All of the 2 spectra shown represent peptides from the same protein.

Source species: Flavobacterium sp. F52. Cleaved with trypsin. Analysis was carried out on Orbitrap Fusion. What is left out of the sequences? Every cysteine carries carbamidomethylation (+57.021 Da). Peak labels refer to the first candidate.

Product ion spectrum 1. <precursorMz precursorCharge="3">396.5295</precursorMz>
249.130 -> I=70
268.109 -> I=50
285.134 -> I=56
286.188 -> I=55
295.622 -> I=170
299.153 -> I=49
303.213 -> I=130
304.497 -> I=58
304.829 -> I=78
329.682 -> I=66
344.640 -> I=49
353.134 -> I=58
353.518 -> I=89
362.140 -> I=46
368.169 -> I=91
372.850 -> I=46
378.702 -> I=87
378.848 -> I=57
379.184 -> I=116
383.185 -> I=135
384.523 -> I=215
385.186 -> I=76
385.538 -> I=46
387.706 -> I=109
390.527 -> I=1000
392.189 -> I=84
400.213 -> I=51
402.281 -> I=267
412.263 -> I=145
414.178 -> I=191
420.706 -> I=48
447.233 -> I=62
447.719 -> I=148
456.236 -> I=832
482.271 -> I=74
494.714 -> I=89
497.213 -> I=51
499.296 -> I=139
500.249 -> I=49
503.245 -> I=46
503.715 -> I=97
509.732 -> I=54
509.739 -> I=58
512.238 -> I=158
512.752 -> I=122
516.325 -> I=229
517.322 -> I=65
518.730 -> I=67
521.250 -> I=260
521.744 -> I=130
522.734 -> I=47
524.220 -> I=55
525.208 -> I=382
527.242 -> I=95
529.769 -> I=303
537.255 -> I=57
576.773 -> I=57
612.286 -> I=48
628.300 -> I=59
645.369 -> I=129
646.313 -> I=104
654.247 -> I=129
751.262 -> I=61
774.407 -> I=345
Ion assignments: 303.213 y2; 402.281 y3; 516.325 y4; 645.369 y5; 774.407 y6; 387.706 y6²⁺; 456.236 y7²⁺; 529.769 y8²⁺; 353.518 y8³⁺; 414.178 b3; 286.188 y2-NH3; 499.296 y4-NH3; 378.702 y6-H2O²⁺; 447.233 y7-H2O²⁺; 447.719 y7-NH3²⁺; 525.208 b4-H2O; 654.247 b5-H2O; 512.238 b8-H2O²⁺; 390.527 precursor-H2O³⁺; 285.134 int FH
Hits:
1. EFHEENVRK, probability 99%

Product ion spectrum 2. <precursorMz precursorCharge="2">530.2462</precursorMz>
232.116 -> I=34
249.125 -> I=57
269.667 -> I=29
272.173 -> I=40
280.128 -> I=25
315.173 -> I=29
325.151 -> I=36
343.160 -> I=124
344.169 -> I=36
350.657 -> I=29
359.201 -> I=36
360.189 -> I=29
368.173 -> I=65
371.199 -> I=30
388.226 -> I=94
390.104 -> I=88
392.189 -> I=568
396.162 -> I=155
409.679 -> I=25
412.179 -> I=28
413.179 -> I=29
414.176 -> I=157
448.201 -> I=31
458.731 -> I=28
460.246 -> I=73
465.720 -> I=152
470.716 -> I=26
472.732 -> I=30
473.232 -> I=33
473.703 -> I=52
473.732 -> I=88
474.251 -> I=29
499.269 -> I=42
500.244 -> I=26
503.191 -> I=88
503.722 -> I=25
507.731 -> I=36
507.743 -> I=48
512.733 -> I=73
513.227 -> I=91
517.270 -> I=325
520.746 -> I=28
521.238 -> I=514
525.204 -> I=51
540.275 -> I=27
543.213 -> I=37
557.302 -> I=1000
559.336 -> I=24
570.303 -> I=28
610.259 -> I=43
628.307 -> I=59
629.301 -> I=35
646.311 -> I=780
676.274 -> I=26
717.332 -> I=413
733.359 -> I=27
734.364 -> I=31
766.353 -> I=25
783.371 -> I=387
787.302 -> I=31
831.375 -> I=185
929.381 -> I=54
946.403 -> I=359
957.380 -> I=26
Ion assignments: 388.226 y3; 517.270 y4; 646.311 y5; 783.371 y6; 392.189 y6²⁺; 465.720 y7²⁺; 414.176 b3; 543.213 b4; 371.199 y3-NH3; 500.244 y4-NH3; 628.307 y5-H2O; 766.353 y6-NH3; 396.162 b3-H2O; 525.204 b4-H2O; 249.125 a2; 521.238 precursor-H2O²⁺; 325.151 int ENV-H2O; 343.160 int ENV
Hits:
1. EFHEENVR, probability 99%
Probable second peptide in the scan: LNNCPTSPR (2+), giving 359.201 y3; 460.246 y4; 557.302 y5; 717.332 y6; 831.375 y7

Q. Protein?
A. asparagine synthase (glutamine-hydrolyzing) (asnB_2, A0A1G5EHP0, Flavobacterium anhuiense).

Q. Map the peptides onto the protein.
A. EFHEENVR (369-376), EFHEENVRK (369-377).

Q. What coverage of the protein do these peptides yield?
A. 9 of 558 residues; coverage 2%.